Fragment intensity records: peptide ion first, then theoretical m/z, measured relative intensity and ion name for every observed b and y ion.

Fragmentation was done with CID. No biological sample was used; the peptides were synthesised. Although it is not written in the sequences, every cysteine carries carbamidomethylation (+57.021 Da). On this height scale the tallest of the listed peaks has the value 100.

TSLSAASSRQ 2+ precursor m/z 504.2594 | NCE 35
147.076 8 y1
189.087 8 b2
302.171 8 b3
303.178 14 y2
310.162 1 y6++
353.678 2 y7++
389.203 19 b4
390.210 39 y3
410.220 34 y8++
431.225 11 b9++
453.736 2 y9++
460.240 24 b5
477.242 86 y4
531.277 23 b6
548.279 100 y5
618.309 8 b7
619.316 47 y6
705.341 3 b8
706.348 67 y7
819.432 18 y8
861.442 67 b9

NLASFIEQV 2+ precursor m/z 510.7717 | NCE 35
228.134 29 b2
246.145 27 y2
299.171 13 b3
375.187 75 y3
386.203 21 b4
488.271 100 y4
533.272 19 b5
635.340 13 y5
646.356 90 b6
722.372 17 y6
775.398 37 b7
793.409 52 y7
903.457 60 b8
906.493 2 y8

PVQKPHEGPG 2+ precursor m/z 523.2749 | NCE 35
173.092 28 y2
197.128 12 b2
230.114 20 y3
248.611 10 y5++
297.138 6 y6++
325.187 34 b3
344.200 4 b6++
359.156 24 y4
361.185 4 y7++
408.722 22 b7++
425.214 20 y8++
437.233 62 b8++
453.282 60 b4
474.749 100 y9++
485.759 92 b9++
496.215 32 y5
550.335 8 b5
593.268 90 y6
687.394 50 b6
721.363 58 y7
816.436 30 b7
849.421 66 y8
873.458 20 b8
948.490 22 y9

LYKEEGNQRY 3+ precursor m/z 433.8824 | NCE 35
182.081 7 y1
277.155 9 b2
290.646 2 y4++
332.171 1 b5++
338.182 3 y2
360.682 2 b6++
417.703 2 b7++
466.241 10 y3
512.246 100 y8++
559.783 6 b9++
580.284 2 y4
593.778 94 y9++
637.305 2 y5
720.356 2 b6
895.390 1 y7

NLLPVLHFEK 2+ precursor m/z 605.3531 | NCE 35
228.134 8 b2
341.218 28 b3
423.224 2 y3
435.248 4 y7++
491.790 20 y8++
548.332 2 y9++
560.283 3 y4
673.367 2 y5
787.482 1 b7
869.488 100 y7
982.572 15 y8
1063.594 1 b9

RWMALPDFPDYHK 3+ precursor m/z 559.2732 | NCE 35
284.172 3 y2
329.678 12 b5++
378.205 1 b6++
403.695 28 y6++
435.718 1 b7++
447.235 6 y3
474.228 10 b3
509.735 80 y8++
545.265 31 b4
658.349 100 b5
659.315 83 y5
760.356 2 y12++
765.353 9 b12++
806.383 14 y6
870.429 40 b7
921.410 9 y7
1017.497 9 b8
1018.463 25 y8

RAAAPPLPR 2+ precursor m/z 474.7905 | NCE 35
175.119 17 y1
228.146 2 b2
234.140 4 b5++
241.658 2 y4++
272.172 17 y2
282.666 6 b6++
290.184 5 y5++
299.183 4 b3
339.208 3 b7++
370.220 24 b4
385.256 1 y3
387.735 2 b8++
396.740 1 y8++
467.272 9 b5
482.309 4 y4
564.325 3 b6
579.361 36 y5
650.398 23 y6
677.409 100 b7
721.436 25 y7
774.462 15 b8
792.473 49 y8

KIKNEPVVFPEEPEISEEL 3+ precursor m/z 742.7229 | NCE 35
242.666 4 b4++
261.145 3 y2
405.248 4 b7++
454.782 28 b8++
477.219 4 y4
484.324 2 b4
528.316 27 b9++
576.842 2 b10++
590.303 3 y5
613.367 6 b5
641.364 9 b11++
705.885 35 b12++
710.420 4 b6
809.488 1 b7
816.399 11 y7
818.933 16 b14++
875.475 53 b15++
908.556 2 b8
918.991 19 b16++
945.441 2 y8
983.512 67 b17++
992.991 5 y17++
1048.033 100 b18++
1049.533 45 y18++
1055.625 2 b9
1074.484 1 y9
1171.536 18 y10
1318.605 9 y11